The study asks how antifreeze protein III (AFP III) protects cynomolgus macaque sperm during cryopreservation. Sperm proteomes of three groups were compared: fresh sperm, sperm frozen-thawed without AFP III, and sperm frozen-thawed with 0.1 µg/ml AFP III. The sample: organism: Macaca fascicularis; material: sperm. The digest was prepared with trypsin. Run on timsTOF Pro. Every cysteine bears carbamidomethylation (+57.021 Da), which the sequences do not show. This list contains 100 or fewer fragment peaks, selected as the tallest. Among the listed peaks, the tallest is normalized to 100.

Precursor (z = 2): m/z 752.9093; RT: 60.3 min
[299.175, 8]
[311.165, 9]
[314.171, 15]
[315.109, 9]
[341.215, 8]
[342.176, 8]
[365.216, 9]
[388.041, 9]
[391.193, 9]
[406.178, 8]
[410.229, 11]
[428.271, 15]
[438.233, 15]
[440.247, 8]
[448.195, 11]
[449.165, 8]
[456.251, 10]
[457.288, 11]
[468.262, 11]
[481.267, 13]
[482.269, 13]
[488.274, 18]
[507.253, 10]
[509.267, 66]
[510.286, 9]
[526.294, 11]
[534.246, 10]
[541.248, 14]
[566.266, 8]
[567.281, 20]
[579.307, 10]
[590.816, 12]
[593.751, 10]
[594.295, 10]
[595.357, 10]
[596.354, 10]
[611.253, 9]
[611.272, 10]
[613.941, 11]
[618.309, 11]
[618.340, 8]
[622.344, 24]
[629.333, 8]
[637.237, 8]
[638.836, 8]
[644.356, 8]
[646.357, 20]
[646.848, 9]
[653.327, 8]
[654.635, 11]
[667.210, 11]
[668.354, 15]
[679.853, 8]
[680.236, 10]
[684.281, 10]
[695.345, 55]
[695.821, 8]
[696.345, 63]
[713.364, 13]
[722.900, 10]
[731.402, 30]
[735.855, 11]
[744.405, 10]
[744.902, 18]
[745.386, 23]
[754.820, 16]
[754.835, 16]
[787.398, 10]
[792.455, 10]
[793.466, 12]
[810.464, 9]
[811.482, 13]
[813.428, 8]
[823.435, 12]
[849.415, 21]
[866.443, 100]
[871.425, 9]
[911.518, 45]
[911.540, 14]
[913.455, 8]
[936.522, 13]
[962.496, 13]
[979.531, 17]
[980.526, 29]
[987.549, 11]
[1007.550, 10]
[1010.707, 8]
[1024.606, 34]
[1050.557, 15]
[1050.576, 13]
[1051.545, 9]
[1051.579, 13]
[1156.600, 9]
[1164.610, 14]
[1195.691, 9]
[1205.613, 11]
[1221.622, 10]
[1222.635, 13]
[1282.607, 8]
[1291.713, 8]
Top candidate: GILGNAIK[Carbamyl]WNFTK, 0.90
Molecular formula: C70H109N19O18
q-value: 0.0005
Residues the ladder does not order: G1-L3, N10-F11
What each peak is: 509.267 (y4), 695.345 (y5), 866.443 (y6), 979.531 (y7), 1050.576 (y8), 1164.610 (y9), 1221.622 (y10), 341.215 (b4), 526.294 (b6), 810.464 (b8), 629.333 (b11++), 679.853 (b12++), 849.415 (y6-NH3), 962.496 (y7-NH3), 481.267 (y7-H2O++), 438.233 (b5-NH3), 622.344 (b7-NH3), 792.455 (b8-H2O), 793.466 (b8-NH3), 744.405 (precursor-NH3++), 448.195 (internal WNF), 1051.579 (y8 isotope), 1222.635 (y10 isotope)